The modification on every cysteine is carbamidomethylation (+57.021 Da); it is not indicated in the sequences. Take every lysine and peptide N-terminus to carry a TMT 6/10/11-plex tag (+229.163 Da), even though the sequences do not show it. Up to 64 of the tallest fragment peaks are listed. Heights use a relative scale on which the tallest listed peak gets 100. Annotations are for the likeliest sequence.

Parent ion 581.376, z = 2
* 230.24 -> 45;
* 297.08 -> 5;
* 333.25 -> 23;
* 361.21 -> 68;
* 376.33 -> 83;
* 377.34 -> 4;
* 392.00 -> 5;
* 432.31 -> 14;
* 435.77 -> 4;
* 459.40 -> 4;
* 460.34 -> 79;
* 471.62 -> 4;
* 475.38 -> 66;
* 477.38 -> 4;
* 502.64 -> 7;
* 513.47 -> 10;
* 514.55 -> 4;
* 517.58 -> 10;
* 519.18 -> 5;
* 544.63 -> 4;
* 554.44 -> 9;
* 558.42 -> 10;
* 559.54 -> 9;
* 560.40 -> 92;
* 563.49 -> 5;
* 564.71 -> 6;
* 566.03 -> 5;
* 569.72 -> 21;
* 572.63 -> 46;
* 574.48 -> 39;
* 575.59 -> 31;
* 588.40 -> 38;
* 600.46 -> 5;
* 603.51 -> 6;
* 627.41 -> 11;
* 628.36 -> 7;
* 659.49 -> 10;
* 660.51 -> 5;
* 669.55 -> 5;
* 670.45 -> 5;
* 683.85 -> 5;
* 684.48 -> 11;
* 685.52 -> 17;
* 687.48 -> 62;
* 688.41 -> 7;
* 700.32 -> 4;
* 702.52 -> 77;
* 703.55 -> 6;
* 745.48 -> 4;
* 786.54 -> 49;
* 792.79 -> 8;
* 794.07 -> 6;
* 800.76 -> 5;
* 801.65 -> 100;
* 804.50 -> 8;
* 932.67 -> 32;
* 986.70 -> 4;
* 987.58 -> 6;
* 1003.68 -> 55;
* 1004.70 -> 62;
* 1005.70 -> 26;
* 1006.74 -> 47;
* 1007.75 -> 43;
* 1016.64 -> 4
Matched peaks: 376.33 (y1 +K) | 603.51 (y4 +LGG) | 702.52 (y5 +V) | 801.65 (y6 +V) | 361.21 (b1 +M) | 460.34 (b2 +V) | 786.54 (b6) | 684.48 (y5-H2O) | 685.52 (y5-NH3) | 333.25 (a1) | 432.31 (a2) | 572.63 (precursor-H2O++) | 377.34 (y1 iso1) | 703.55 (y5 iso1)
Top candidate: MVVLGGK - moderate, 80%
Measured neutral mass: 1160.737 Da

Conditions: Organism of origin: Homo sapiens. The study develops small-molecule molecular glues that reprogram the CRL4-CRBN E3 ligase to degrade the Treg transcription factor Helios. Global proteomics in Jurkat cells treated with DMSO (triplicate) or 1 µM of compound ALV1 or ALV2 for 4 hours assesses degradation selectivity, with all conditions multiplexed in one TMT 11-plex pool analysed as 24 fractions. Sample conditions: run type: fraction series; strain: Jurkat; material: cells; health: T-cell acute lymphoblastic leukemia cell line; time: 4 hours; tmt channels: vehicle (DMSO) x3, ALV1 1 µM, ALV2 1 µM; fraction: 13. The peptides come from proteins digested with trypsin. The mass spectrometer used was Orbitrap Fusion Lumos, with CID as the fragmentation method. Fragment m/z values are accurate only to about 0.5.